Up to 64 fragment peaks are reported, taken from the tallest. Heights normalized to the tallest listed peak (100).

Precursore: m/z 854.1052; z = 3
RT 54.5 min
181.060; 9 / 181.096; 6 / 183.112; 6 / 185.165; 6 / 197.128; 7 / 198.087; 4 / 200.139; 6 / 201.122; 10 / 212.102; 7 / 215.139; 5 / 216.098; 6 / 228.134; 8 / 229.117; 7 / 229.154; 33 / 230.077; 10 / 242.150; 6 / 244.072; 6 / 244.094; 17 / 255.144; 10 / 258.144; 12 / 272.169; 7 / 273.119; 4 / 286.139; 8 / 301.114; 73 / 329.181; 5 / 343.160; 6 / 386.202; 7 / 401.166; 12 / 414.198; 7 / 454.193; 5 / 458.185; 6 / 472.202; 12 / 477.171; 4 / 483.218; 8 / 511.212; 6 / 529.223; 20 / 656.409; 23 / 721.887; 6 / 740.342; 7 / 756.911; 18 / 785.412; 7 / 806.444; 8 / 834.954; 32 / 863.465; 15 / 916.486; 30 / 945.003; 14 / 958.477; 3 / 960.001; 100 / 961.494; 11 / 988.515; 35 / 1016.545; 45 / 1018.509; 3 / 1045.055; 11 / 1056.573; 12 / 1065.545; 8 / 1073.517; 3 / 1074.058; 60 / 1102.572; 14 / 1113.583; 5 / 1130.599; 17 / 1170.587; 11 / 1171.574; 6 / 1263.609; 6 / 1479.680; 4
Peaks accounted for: 183.112 internal IS-H2O, 201.122 internal IS, 228.134 y4-NH3^2, 229.117 internal LD, 230.077 internal GD(+57.02), 242.150 internal VAA, 255.144 y2-NH3, 258.144 internal D(+57.02)L-CO, 272.169 y2, 273.119 a3, 286.139 internal D(+57.02)L, 301.114 b3, 329.181 internal VAAS, 343.160 internal GD(+57.02)L, 386.202 a4, 401.166 internal D(+57.02)LD, 414.198 b4, 458.185 internal GD(+57.02)LD, 511.212 b5-H2O, 529.223 b5, 656.409 y6, 756.911 y15^2, 806.444 y16^2, 834.954 y17^2, 916.486 y18^2, 960.001 y19^2, 1016.545 y20^2, 1056.573 y10, 1065.545 y21-NH3^2, 1074.058 y21^2, 1130.599 y22^2
Candidate sequences:
  AGD(+57.02)LDISYGVAASARPTSDLASLPR	20%
  (+57.02)-AGDLDISYGVAASARPTSDLASLPR	20%
  anything else	60%
These differ only in where the modification sits.
Observed mass: 2559.294 Da

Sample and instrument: The sample analysed here came from Phaeodactylum tricornutum. Enzymatic digestion was performed using trypsin. Spectra from Q Exactive Plus.